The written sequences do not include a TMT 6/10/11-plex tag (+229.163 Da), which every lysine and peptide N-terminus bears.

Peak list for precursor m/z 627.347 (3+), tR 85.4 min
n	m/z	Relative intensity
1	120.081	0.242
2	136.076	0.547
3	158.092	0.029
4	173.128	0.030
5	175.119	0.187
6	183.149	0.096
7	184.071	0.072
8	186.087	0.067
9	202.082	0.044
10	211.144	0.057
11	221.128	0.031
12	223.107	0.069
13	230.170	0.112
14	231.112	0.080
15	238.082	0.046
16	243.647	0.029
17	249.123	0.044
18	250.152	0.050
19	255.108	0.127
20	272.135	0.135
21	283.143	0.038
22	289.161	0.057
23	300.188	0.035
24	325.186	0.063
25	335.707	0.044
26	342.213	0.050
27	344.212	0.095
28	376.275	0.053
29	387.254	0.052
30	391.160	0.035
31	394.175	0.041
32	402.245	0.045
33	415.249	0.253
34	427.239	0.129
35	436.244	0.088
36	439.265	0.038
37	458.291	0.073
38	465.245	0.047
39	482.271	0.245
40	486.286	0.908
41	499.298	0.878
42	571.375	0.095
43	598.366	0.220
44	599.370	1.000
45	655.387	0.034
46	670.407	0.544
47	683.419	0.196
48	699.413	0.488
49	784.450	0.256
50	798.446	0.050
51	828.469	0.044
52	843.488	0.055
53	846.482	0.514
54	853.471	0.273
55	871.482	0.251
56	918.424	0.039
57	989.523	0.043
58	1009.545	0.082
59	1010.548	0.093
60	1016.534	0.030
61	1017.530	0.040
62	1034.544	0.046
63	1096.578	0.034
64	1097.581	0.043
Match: NAAIANSYFTVPINR - 99%
Elemental formula: C82[13C]4H135N22[15N]O24
Explained intensity: 87%
Backbone bonds with an ion: 14 of 14
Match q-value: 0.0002
Organism: Drosophila melanogaster
Precursor neutral mass: 1879.019 Da
Order not fixed by the main ion series: none
Ions assigned:
b4: 599.370
b3: 486.286
y4: 499.298
Imm-Y: 136.076
b5: 670.407
y7: 846.482
y6: 699.413
b7-H2O: 853.471
b6: 784.450
b2: 415.249
b7: 871.482
y4-NH3: 482.271
Imm-F: 120.081
y5: 598.366
y1: 175.119
y2-NH3: 272.135
tag ion: 230.170
int(PI-CO): 183.149
b1: 344.212
a4: 571.375
y8 M+1: 1010.548
y8: 1009.545
int(FT-H2O): 231.112
a3: 458.291
int(NS-H2O): 184.071
int(AN): 186.087
int(PIN): 325.186
int(PI): 211.144
y2: 289.161
a7: 843.488
a2: 387.254
y4++: 250.152
b8: 1034.544
y3: 402.245
int(NS): 202.082
int(FT): 249.123
y7-H2O: 828.469
y9 M+1: 1097.581
y9: 1096.578
int(FT-CO): 221.128
b8-H2O: 1016.534
y1-NH3: 158.092

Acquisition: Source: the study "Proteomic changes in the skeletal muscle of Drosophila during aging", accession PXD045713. Source species: Drosophila melanogaster. Enzyme: trypsin. The measurements used Orbitrap Fusion as the mass spectrometer and HCD for fragmentation.